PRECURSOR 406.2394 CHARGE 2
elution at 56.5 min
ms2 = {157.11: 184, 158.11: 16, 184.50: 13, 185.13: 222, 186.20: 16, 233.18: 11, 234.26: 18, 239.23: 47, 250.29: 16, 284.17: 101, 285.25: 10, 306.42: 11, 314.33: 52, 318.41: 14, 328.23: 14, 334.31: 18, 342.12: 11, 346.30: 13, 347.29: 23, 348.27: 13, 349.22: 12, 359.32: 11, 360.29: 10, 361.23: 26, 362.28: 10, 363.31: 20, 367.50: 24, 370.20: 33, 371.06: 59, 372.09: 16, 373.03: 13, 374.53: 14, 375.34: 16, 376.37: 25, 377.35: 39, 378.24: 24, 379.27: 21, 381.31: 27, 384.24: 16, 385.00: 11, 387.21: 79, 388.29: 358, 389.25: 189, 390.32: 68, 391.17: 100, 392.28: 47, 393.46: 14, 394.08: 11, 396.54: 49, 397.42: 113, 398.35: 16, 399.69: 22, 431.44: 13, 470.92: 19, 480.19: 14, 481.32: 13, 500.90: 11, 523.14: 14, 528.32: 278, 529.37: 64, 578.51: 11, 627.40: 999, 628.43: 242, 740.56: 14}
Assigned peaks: {"y3 +FSK": 381.31, "y4 +F": 528.32, "y5 +V": 627.40, "y5^2": 314.33, "b2 +AL": 185.13, "b3 +V": 284.17, "a2": 157.11, "prec-H2O^2": 397.42, "y4 13C": 529.37, "y5 13C": 628.43}
What it could be:
1. ALVFFSK: 95%
Explained intensity: 57%; Backbone bonds with an ion: 3 of 6; From protein: Phosphate butyryltransferase (ptb, Q18CK4); Position in protein: 254-260; Protein's organism: Clostridioides difficile; Observed mass: 810.464 Da; Stretches of unproven order: A1-L2, F5-K7

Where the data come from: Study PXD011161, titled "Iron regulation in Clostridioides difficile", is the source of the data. Sample source (organism): Clostridioides difficile 050-P50-2011. Sample conditions: material: cells (cytoplasmic proteome); genotype: wild type; treatment: low iron; dose: 0.2 µM iron; time: exponential growth phase; medium: Clostridium difficile minimal medium (CDMM). The digest was prepared with trypsin. The peptide ions were fragmented by CID; the mass spectrometer was LTQ Orbitrap Elite. Low-resolution MS/MS; allow 0.5 m/z on fragment masses.